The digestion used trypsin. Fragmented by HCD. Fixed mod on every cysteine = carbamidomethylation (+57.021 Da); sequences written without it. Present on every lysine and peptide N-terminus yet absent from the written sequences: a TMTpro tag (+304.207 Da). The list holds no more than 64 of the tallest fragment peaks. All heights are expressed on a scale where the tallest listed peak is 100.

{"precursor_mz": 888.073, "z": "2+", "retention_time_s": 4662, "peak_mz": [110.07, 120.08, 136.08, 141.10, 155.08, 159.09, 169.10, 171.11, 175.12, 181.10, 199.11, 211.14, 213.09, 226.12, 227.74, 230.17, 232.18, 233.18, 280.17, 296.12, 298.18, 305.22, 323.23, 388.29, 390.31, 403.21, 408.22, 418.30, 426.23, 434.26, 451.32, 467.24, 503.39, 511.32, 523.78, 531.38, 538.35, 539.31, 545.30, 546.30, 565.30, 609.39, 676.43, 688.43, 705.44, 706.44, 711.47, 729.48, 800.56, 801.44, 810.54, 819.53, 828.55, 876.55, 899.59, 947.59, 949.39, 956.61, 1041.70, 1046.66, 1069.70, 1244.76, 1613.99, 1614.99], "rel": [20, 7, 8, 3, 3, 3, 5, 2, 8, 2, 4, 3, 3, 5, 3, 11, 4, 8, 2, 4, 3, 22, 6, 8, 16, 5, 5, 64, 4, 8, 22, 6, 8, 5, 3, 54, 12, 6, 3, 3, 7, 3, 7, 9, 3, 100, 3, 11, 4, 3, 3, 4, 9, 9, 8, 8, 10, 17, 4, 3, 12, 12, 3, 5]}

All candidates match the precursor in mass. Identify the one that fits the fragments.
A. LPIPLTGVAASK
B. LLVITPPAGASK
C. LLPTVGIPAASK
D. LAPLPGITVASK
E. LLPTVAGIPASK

Candidate E. Matched b and y ions: 4 for A, 6 for B, 10 for C, 4 for D and 16 for E.

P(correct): 99%
Peak assignments:
141.10	internal PA-CO
169.10	internal PA
171.11	internal VA
181.10	internal PT-H2O
199.11	internal PT
211.14	internal LP
280.17	internal PTV-H2O
298.18	internal PTV
305.22	tag ion
390.31	a1
418.30	b1
426.23	internal PTVAG
451.32	y1
503.39	a2
531.38	b2
538.35	y2
609.39	y3
688.43	y4-H2O
706.44	y4
711.47	b4-H2O
729.48	b4
800.56	a5
810.54	b5-H2O
819.53	y5
828.55	b5
876.55	y6
899.59	b6
947.59	y7
956.61	b7
1041.70	a8
1046.66	y8
1069.70	b8
1244.76	y10